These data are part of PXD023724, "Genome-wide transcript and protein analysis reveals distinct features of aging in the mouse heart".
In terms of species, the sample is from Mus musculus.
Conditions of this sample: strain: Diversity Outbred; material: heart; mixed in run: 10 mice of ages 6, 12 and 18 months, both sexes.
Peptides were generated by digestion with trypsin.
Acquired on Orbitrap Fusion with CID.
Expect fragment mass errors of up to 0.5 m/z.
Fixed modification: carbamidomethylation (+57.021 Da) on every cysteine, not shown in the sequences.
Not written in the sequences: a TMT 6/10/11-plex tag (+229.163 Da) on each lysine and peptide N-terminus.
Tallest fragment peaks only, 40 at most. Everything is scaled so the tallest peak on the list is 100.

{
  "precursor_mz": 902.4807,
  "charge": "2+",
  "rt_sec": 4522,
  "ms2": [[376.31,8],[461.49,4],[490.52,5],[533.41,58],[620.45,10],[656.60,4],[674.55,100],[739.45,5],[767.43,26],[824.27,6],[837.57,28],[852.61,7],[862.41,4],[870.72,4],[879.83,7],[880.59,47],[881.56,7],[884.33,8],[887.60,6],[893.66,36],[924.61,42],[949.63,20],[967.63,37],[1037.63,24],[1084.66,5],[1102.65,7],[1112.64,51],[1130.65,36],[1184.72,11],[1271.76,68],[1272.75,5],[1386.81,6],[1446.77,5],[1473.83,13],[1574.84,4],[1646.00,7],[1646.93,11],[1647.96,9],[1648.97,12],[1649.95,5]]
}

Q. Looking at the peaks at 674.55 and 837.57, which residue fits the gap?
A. Difference 163.02, in line with tyrosine (Y) (residue mass 163.06).

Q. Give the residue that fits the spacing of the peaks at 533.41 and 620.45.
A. Gap: 87.04 | Match: serine (S) | Residue mass: 87.03

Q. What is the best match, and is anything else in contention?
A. TSDSFLSYPSNK
Probability correct: 99%
Runners-up: none

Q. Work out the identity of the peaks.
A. 674.55 = y4+, 1271.76 = y9+, 533.41 = b3+, 1112.64 = b8-H2O+, 880.59 = b6+, 924.61 = y6+, 967.63 = b7+, 893.66 = parent-H2O++, 1130.65 = b8+, 837.57 = y5+, 767.43 = b5+, 1037.63 = y7+, 949.63 = b7-H2O+, 1473.83 = y11+, 1184.72 = y8+, 620.45 = b4+, 376.31 = y1+, 1102.65 = a8+, 881.56 = b6+ isotope, 852.61 = a6+, 1386.81 = y10+, 739.45 = a5+, 490.52 = y2+, 1272.75 = y9+ isotope, 656.60 = y4-H2O+, 862.41 = b6-H2O+

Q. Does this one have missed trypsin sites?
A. No missed cleavages.

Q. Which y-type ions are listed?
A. y1, y2, y4, y5, y6, y7, y8, y9, y10 and y11.

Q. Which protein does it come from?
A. Coiled-coil domain-containing protein 141 (Ccdc141, E9Q8Q6), residues 968 to 979.

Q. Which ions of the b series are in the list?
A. b3, b4, b5, b6, b7 and b8.